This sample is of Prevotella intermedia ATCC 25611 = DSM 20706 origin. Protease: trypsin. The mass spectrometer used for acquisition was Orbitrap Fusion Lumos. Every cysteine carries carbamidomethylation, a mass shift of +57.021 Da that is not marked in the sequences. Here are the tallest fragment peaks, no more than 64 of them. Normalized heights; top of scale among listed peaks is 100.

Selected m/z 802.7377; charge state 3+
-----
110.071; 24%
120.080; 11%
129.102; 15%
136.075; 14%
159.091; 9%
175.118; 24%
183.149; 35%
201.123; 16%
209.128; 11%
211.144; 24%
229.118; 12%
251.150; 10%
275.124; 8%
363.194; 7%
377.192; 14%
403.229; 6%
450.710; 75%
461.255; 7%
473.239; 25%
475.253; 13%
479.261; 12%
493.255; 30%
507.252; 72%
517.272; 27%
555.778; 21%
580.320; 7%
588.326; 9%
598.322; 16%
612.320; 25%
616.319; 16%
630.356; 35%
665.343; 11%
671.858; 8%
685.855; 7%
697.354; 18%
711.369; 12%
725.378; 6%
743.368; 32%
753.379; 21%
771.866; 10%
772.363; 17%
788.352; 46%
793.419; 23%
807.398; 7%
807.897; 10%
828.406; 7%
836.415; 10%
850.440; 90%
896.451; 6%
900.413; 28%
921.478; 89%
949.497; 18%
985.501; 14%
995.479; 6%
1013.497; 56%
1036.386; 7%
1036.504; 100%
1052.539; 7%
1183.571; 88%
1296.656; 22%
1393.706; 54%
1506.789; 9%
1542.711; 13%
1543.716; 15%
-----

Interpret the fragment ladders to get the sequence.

The precursor at m/z 802.7377 with charge 3+ has a neutral mass of 2405.191 Da.

Beginning at water plus a proton (19.018), read the y ions from the C-terminus:
y1 175.118: +156.100 = R
y3 403.229: +228.111 = maybe D + L/I, or E + V, or M + P; order not shown
y4 517.272: +114.043 = N
y5 630.356: +113.084 = L/I
y6 793.419: +163.063 = Y
y7 850.440: +57.021 = G
y8 921.478: +71.038 = A
y9 1036.504: +115.026 = D
y10 1183.571: +147.067 = F
y11 1296.656: +113.085 = L/I
y12 1393.706: +97.050 = P
y13 1506.789: +113.083 = L/I
Spacing between the final y ion and MH+: 899.41 = unidentified residues

Here is the b series, read from the N-terminus and starting from a proton (1.007):
b2 229.118: +228.111 = maybe D + L/I, or E + V, or M + P; order not shown
b4 479.261: +250.143 = maybe H + L/I; order not shown
b5 616.319: +137.058 = H
b6 753.379: +137.060 = H
b7 900.413: +147.034 = M(+15.99)
b8 1013.497: +113.084 = L/I

From these steps alone: <gap 228.111><gap 250.143>HHM[+15.9949]LPLFDAGYLN<gap 228.111>R. Each L may be isoleucine.

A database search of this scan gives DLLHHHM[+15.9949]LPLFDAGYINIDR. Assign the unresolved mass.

228.111 = DL (calculated 228.111)
250.143 = LH (calculated 250.143)
228.111 = ID (calculated 228.111)
Calculated mass 2405.195 Da; observed 2405.191 Da.

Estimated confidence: 0.99
Annotated peaks: 110.071 = H immonium; 120.080 = F immonium; 136.075 = Y immonium; 175.118 = y1; 183.149 = int. LP-CO; 201.123 = a2; 211.144 = int. LP; 229.118 = b2; 251.150 = int. LH; 275.124 = int. HH; 377.192 = b6²⁺; 403.229 = y3; 450.710 = b7²⁺; 473.239 = int. PLFD; 479.261 = b4; 507.252 = b8²⁺; 517.272 = y4; 555.778 = b9²⁺; 588.326 = a5; 612.320 = b10²⁺; 616.319 = b5; 630.356 = y5; 685.855 = b11²⁺; 697.354 = y12²⁺; 725.378 = a6; 743.368 = b12²⁺; 753.379 = b6; 793.419 = y6; 807.398 = b14²⁺; 807.897 = b14²⁺ isotope; 836.415 = b7-CH4SO; 850.440 = y7; 900.413 = b7; 921.478 = y8; 949.497 = b8-CH4SO; 985.501 = a8; 995.479 = b8-H2O; 1013.497 = b8; 1036.504 = y9; 1183.571 = y10; 1296.656 = y11; 1393.706 = y12; 1506.789 = y13